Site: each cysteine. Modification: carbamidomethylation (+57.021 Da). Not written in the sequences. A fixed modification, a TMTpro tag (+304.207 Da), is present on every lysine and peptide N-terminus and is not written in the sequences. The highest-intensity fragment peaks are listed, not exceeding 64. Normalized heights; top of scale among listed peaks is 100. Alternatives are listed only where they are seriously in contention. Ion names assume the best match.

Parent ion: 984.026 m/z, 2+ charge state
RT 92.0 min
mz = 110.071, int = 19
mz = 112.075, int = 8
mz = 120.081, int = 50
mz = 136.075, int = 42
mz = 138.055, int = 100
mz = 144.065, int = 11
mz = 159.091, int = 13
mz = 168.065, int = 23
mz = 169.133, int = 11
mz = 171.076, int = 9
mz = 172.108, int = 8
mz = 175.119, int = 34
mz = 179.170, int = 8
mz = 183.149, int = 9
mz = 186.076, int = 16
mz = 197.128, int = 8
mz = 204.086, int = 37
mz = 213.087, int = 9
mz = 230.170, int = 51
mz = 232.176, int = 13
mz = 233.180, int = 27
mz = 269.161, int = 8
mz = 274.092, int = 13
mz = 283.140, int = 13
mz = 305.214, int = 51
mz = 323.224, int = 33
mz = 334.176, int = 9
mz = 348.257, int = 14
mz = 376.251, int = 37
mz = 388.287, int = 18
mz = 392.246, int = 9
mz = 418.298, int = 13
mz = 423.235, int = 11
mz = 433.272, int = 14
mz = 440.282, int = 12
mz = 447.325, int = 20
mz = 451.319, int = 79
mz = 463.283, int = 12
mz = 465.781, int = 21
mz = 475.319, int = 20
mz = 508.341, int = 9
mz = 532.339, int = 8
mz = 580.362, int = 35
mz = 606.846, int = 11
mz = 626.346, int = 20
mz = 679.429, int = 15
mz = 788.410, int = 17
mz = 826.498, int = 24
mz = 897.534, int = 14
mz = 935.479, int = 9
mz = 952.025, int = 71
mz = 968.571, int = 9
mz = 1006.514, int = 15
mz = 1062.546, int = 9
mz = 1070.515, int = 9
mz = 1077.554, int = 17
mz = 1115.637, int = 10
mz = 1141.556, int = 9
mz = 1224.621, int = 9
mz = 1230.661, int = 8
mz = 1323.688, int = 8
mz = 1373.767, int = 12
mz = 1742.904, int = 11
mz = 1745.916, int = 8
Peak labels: 451.32 y1, 580.36 y2, 679.43 y3, 826.50 y4, 897.53 y5, 968.57 y6, 1115.64 y7, 1230.66 y8, 376.25 b1, 475.32 b2, 1070.52 b7, 1141.56 b8, 788.41 b5-CH4SO, 935.48 b6-CH4SO, 1006.51 b7-CH4SO, 1077.55 b8-CH4SO, 1224.62 b9-CH4SO, 1323.69 b10-CH4SO, 348.26 a1, 447.33 a2, 952.03 parent-CH4SO(2+), 120.08 imm F, 305.21 tag ion
Leading candidate: AVM[Oxidation]DDFAAFVEK (0.99)
Chemical formula: C77[13C]14H141N15[15N]4O26S
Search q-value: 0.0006
From protein: Albumin (ALB, P02768)
Protein positions: 570-581
Precursor neutral mass: 1966.037 Da
Order taken from the database: M3-D4

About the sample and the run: This one is from Homo sapiens. The digest was prepared with trypsin. The measurements used Orbitrap Exploris 480 as the mass spectrometer and HCD for fragmentation.